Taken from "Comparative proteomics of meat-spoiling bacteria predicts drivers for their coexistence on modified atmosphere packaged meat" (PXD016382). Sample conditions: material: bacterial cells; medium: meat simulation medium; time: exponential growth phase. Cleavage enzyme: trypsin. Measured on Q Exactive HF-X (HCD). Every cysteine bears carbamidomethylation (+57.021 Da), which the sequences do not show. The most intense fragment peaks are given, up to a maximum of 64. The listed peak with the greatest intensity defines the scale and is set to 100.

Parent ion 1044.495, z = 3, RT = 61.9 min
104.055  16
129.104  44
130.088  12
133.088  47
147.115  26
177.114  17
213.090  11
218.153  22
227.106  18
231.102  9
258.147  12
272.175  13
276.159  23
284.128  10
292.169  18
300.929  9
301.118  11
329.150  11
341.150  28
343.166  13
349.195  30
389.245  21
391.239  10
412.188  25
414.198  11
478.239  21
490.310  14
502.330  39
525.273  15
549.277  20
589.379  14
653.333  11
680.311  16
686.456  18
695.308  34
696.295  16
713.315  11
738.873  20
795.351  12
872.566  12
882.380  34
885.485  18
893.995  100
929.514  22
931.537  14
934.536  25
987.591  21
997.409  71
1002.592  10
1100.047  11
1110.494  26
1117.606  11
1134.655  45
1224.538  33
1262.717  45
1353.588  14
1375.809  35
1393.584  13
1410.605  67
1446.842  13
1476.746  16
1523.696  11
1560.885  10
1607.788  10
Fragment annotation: 147.115 y1 +K, 218.153 y2 +A, 349.195 y3 +M, 478.239 y4 +E, 549.277 y5 +A, 795.351 y7 +DM, 882.380 y8 +S, 997.409 y9 +D, 1110.494 y10 +L, 1224.538 y11 +N, 1353.588 y12 +E, 1410.605 y13 +G, 1523.696 y14 +L, 292.169 b2 +YK, 391.239 b3 +V, 490.310 b4 +V, 589.379 b5 +V, 931.537 b8 +NDI, 1117.606 b10 +AD, 1476.746 b13 +TEE, 738.873 b13^2+, 1607.788 b14 +M, 129.104 y1-H2O, 130.088 y1-NH3, 1393.584 y13-NH3, 301.118 internal GEN, 329.150 internal VND, 343.166 internal NDI, 104.055 Imm-M
Best hit: YKVVVNDIADTEEMLGENLDSDMAEMAK via the M+1 peak
Est. probability: 90%
Formula: C131H212N32O50S3
Monoisotopic mass: 3129.4192 Da
Explained intensity: 45%
Probably co-isolated: ETAPENALQFDSVAILIEK [z=2] - 231.102 b2, 276.159 y2, 389.245 y3, 502.330 y4, 686.456 y6, 713.315 b7, 987.591 y9, 1134.655 y10, 1262.717 y11, 1375.809 y12, 1446.842 y13, 1560.885 y14